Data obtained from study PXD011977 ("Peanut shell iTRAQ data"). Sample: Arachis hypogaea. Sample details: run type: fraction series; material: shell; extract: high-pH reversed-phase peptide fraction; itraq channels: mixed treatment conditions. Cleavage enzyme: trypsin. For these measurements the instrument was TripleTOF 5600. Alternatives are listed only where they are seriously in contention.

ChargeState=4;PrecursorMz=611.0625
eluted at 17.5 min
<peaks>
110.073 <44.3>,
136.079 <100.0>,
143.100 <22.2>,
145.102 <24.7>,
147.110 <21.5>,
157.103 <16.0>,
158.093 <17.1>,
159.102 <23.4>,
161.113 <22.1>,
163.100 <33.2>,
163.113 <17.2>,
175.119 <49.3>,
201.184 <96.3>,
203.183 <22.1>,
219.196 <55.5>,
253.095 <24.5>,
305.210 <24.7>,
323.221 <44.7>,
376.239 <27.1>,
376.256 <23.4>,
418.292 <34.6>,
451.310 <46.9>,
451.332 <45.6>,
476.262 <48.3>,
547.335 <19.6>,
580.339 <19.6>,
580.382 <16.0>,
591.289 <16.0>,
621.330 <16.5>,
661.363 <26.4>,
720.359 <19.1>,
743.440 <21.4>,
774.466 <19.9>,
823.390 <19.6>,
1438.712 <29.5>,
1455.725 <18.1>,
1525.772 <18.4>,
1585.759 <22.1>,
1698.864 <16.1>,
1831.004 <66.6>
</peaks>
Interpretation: [+304.2054]-IENLQSHDNTEIYEK[+304.2054] (almost certain)
Formula: C92[13C]14H169N27[15N]2O36
Monoisotopic mass: 2440.2695 Da
Precursor error: -19.9 ppm
Share of listed intensity explained: 23%
Bond coverage: 7 of 14
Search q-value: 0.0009
Observed mass: 2440.221 Da
Residues the ladder does not order: N3-L4, Q5-D8, N9-E11, Y13-E14
Peak labels: Imm-H at 110.073; cleaved tag at 305.210; b1 at 418.292; y1 at 451.310; b2 at 547.335; b8(2+) at 621.330; b10-NH3(2+) at 720.359; b4 at 774.466; b10-H2O at 1438.712; b11 at 1585.759; b12 at 1698.864